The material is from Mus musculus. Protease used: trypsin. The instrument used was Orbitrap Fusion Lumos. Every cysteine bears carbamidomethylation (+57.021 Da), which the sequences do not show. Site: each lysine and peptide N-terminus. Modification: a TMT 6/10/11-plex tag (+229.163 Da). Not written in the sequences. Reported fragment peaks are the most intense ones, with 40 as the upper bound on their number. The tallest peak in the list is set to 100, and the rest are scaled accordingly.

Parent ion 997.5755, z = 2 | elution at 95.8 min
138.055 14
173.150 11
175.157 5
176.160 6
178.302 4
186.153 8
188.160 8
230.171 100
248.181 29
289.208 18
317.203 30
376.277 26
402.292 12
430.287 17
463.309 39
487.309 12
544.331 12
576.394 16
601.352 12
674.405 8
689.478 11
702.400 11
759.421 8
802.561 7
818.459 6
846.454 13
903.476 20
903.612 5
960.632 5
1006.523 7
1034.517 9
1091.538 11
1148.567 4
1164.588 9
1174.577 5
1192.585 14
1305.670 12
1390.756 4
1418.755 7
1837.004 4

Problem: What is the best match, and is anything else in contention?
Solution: SLGGGTGSGMGTLLISK - 99%

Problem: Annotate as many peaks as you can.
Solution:
376.28 y(1) +K
463.31 y(2) +S
576.39 y(3) +I
689.48 y(4) +L
802.56 y(5) +L
903.61 y(6) +T
960.63 y(7) +G
317.20 b(1) +S
430.29 b(2) +L
487.31 b(3) +G
544.33 b(4) +G
601.35 b(5) +G
702.40 b(6) +T
759.42 b(7) +G
846.45 b(8) +S
903.48 b(9) +G
1034.52 b(10) +M
1091.54 b(11) +G
1192.59 b(12) +T
1305.67 b(13) +L
1418.76 b(14) +L
1174.58 b(12)-H2O
289.21 a(1)
402.29 a(2)
674.41 a(6)
818.46 a(8)
1006.52 a(10)
1164.59 a(12)
1390.76 a(14)
230.17 whole tag

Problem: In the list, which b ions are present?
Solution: b1, b2, b3, b4, b5, b6, b7, b8, b9, b10, b11, b12, b13 and b14.

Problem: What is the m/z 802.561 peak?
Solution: The peak at m/z 802.561 is the ion y(5), which here means the last 5 residues (LLISK), charge 1+.

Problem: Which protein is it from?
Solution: Tubulin beta-3 chain (Tubb3, Q9ERD7), residues 138 to 154; the same sequence is also encoded elsewhere (other genes: 6).